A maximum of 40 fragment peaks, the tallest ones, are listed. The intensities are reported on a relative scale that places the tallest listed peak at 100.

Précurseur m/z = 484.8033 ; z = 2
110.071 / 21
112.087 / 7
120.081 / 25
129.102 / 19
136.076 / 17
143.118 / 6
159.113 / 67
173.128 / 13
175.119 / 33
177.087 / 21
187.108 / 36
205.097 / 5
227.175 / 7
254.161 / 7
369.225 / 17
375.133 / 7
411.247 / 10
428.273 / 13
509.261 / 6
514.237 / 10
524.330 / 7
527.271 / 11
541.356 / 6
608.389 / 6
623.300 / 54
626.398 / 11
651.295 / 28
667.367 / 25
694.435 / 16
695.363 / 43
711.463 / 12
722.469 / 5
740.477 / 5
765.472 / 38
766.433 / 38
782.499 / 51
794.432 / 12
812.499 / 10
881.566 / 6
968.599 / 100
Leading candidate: SVAGLLPRR
Certainty: very high, 99%
PTMs: none | Molecular formula: C42H77N15O11 | Monoisotopic mass: 967.5927 Da | Explained intensity: 48% | Source protein: Transmembrane protein 87B (TMEM87B, Q96K49) | Protein's organism: Homo sapiens
Peak annotations:
* 968.60 = parent
* 159.11 = a2
* 782.50 = y7
* 765.47 = y7-NH3
* 187.11 = b2
* 175.12 = y1
* 694.44 = y6-NH3
* 428.27 = y3
* 711.46 = y6
* 411.25 = y3-NH3
* 112.09 = immonium R-NH3
* 524.33 = y4-NH3
* 881.57 = y8
* 541.36 = y4

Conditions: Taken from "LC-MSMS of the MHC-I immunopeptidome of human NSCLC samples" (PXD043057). This one is from Homo sapiens. The peptides were not produced by a protease digestion step. The measurements were made on orbitrap.